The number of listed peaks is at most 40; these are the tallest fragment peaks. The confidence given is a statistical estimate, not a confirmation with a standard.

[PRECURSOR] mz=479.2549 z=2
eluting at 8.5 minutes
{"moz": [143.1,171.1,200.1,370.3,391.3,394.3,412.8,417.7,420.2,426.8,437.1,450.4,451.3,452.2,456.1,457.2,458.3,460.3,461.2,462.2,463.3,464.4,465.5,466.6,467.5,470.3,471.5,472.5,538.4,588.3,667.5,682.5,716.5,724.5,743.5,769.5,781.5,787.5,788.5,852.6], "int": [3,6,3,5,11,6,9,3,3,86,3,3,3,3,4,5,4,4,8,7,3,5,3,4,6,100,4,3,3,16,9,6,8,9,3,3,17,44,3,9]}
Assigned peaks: 420.2 y5; 588.3 y7 +PA; 716.5 y8 +K; 787.5 y9 +A; 394.3 y9^2; 171.1 b2 +AV; 370.3 b4 +AK; 467.5 b5 +P; 538.4 b6 +A; 667.5 b7 +E; 724.5 b8 +G; 781.5 b9 +G; 391.3 b9^2; 852.6 b10 +A; 426.8 b10^2; 769.5 y9-H2O; 450.4 b5-NH3; 470.3 precursor-H2O^2; 788.5 y9 13C
Assignment: AVAKPAEGGAS 99%
Mods: none
Formula: C40H68N12O15
Calculated monoisotopic mass: 956.4927 Da
Explained intensity: 80%
Bonds covered: 9 of 10
Precursor neutral mass: 956.495 Da

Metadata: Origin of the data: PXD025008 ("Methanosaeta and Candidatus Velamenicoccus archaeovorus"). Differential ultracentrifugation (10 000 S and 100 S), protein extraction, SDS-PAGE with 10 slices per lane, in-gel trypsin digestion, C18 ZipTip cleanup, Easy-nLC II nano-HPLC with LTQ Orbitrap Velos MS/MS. Sample conditions: run type: fraction series; organism: Methanosaeta and Candidatus Velamenicoccus archaeovorus (enrichment culture); material: cells; medium: methanogenic medium with limonene as carbon source; fraction: gel slice 10. Protein digestion was performed with trypsin. Note that the data were acquired on LTQ Orbitrap Velos with CID fragmentation. Fragments were measured at unit resolution, so match them within 0.5 m/z.